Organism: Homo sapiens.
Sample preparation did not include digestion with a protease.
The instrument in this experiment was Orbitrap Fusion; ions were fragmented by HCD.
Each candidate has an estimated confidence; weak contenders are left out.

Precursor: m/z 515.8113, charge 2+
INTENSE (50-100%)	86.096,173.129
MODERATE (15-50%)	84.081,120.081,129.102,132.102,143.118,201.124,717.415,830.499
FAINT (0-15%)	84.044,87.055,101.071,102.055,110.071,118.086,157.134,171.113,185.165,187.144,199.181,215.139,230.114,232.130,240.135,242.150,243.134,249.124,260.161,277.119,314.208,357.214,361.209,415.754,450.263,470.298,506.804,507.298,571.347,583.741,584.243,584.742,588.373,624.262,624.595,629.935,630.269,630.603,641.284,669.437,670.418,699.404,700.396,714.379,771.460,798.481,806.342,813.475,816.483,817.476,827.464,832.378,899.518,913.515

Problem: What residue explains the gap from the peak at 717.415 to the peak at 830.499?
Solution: Between the peaks lies a gap of 113.084, matching leucine or isoleucine (L/I), for which the residue mass is 113.084.

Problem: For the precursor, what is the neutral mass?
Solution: Result 1029.608 Da; calc: (m/z − 1.00728) × 2.

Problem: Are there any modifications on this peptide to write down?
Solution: Nope.

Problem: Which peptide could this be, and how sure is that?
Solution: SLIEKVTQL [almost certain, 99%]

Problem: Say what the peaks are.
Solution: imm(E-18) at 84.044; imm(K-17) at 84.081; imm(L/I) at 86.096; imm(Q) at 101.071; imm(E) at 102.055; y1 at 132.102; a2 at 173.129; b2 at 201.124; TQ internal at 230.114; y2-18 at 242.150; y2-17 at 243.134; y2 at 260.161; b3 at 314.208; EKV internal at 357.214; y3 at 361.209; y7^2+ at 415.754; b8^2+ at 450.263; IEKV internal at 470.298; p-18^2+ at 506.804; p-17^2+ at 507.298; b5 at 571.347; y5 at 588.373; b6 at 670.418; y6-18 at 699.404; y6 at 717.415; b7 at 771.460; y7-17 at 813.475; y7 at 830.499; b8 at 899.518

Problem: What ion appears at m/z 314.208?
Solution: The peak at m/z 314.208 belongs to b3, i.e. the first 3 residues (SLI), charge 1+.

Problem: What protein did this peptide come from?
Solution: Kinesin-like protein KIF15 (KIF15, Q9NS87), residues 434 to 442.

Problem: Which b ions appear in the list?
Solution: b2, b3, b5, b6, b7 and b8.